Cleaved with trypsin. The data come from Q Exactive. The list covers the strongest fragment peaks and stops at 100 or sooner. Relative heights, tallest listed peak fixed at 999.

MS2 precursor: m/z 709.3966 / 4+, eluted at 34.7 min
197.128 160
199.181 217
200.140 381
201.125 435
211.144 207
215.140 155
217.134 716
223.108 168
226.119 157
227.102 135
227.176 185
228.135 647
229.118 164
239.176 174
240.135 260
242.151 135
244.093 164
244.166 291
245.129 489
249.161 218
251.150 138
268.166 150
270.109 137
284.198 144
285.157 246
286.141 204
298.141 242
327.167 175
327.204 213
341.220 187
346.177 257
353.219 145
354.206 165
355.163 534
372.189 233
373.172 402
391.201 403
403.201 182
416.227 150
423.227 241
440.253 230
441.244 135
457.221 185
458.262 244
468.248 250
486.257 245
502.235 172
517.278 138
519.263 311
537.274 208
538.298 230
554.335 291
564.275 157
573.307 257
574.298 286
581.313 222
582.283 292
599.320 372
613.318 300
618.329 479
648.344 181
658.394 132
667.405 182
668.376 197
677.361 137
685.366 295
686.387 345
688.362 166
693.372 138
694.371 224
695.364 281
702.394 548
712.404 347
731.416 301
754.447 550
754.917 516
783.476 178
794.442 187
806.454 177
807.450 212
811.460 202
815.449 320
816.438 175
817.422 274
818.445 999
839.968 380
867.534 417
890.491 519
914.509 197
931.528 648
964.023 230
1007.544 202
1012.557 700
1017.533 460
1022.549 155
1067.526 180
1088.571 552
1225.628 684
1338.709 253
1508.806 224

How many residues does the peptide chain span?
Length: 28 residues.

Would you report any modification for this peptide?
No, none.

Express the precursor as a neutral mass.
Result 2833.557 Da; calc: (m/z − 1.00728) × 4.

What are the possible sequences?
LSNGLNIVPFTGIGLIHASLDKGTGPSR
How sure: 99%

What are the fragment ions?
1012.557 y20^2, 1225.628 y12, 228.135 internal-GIG, 1088.571 y11, 702.394 y7, 355.163 b4-17, 890.491 y18^2, 754.917 y15^2, 245.129 y2-17, 1017.533 y10, 201.125 b2, 839.968 y17^2, 599.320 b6, 712.404 b7, 613.318 y12^2, 685.366 y7-17, 582.283 b6-17, 574.298 y6, 695.364 b7-17, 817.422 y8, 346.177 internal-PFT, 573.307 internal-PFTGIG, 1338.709 y13, 468.248 b5-17, 285.157 internal-NGL, 298.141 b3-17, 372.189 b4, 964.023 y19^2, 1508.806 y15, 581.313 b6-18, 327.204 internal-NIV, 811.460 b8, 341.220 internal-LNI, 794.442 b8-17, 403.201 internal-PFTG, 783.476 a8, 416.227 y4, 284.198 internal-IGL, 517.278 y5